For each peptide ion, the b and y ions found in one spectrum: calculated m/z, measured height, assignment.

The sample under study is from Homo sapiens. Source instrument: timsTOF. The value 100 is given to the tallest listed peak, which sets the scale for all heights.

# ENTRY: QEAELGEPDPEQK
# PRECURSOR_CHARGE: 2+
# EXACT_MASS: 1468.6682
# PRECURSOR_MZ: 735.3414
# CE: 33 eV
#MZ  height  assignment
258.1085  58  b(2)
329.1456  69  b(3)
458.1881  62  b(4)
501.2668  100  y(4)
571.2722  55  b(5)
628.2937  19  b(6)
713.3464  91  y(6)
757.3363  7  b(7)
842.3890  23  y(7)
899.4105  54  y(8)
1012.4946  50  y(9)
1212.5742  9  y(11)
$$$$

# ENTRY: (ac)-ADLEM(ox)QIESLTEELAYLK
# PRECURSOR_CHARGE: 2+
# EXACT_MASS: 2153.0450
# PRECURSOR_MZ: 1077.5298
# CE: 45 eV
#MZ  height  assignment
260.1969  44  y(2)
342.1660  15  b(3)
423.2602  41  y(3)
471.2086  37  b(4)
494.2973  70  y(4)
607.3813  36  y(5)
618.2440  100  b(5)
736.4240  35  y(6)
746.3026  36  b(6)
859.3866  38  b(7)
865.4666  27  y(7)
966.5142  22  y(8)
988.4292  26  b(8)
1075.4612  32  b(9)
1079.5983  33  y(9)
1166.6304  19  y(10)
1295.6730  33  y(11)
1408.7570  29  y(12)
1536.8156  28  y(13)
1547.6781  11  b(13)
1683.8510  10  y(14)
$$$$

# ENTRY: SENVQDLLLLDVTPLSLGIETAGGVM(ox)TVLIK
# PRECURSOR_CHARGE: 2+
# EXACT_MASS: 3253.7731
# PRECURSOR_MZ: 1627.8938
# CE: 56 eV
#MZ  height  assignment
720.4324  75  y(6)
899.4469  80  b(8)
933.5438  62  y(9)
1012.5309  16  b(9)
1125.6150  85  b(10)
1234.6711  18  y(12)
1240.6420  100  b(11)
1339.7103  64  b(12)
$$$$

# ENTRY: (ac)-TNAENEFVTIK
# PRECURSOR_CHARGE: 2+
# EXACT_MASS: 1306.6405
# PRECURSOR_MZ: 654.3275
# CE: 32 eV
#MZ  height  assignment
329.1456  62  b(3)
361.2445  65  y(3)
460.3130  76  y(4)
607.3813  55  y(5)
701.2737  65  b(6)
736.4240  14  y(6)
850.4669  100  y(7)
947.4105  32  b(8)
979.5095  90  y(8)
1048.4581  36  b(9)
1050.5466  75  y(9)
1164.5895  38  y(10)
$$$$

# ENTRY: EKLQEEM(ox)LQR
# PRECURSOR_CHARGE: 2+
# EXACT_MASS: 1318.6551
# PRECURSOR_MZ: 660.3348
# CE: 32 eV
#MZ  height  assignment
258.1448  63  b(2)
303.1775  65  y(2)
371.2289  34  b(3)
563.2970  31  y(4)
628.3301  100  b(5)
692.3396  67  y(5)
757.3727  41  b(6)
821.3822  61  y(6)
904.4081  50  b(7)
949.4407  53  y(7)
1017.4921  39  b(8)
1062.5248  69  y(8)
1145.5507  23  b(9)
$$$$

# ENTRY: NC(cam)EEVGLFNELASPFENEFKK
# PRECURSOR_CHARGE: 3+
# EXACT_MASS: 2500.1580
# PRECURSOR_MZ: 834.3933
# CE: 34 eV
#MZ  height  assignment
275.0808  34  b(2)
404.1234  91  b(3)
519.7664  98  y(8)^2+
533.1660  82  b(4)
563.2824  82  y(9)^2+
598.8010  93  y(10)^2+
632.2344  34  b(5)
655.3430  83  y(11)^2+
665.3617  38  y(5)
689.2559  48  b(6)
776.8857  56  y(13)^2+
794.4043  45  y(6)
802.3400  52  b(7)
850.4199  30  y(14)^2+
906.9620  74  y(15)^2+
935.4727  58  y(16)^2+
949.4084  49  b(8)
985.0069  87  y(17)^2+
1038.5255  65  y(8)
1049.5282  65  y(18)^2+
1114.0496  100  y(19)^2+
1125.5575  74  y(9)
1192.4939  44  b(10)
1194.0648  49  y(20)^2+
1196.5946  30  y(10)
1376.6151  46  b(12)
$$$$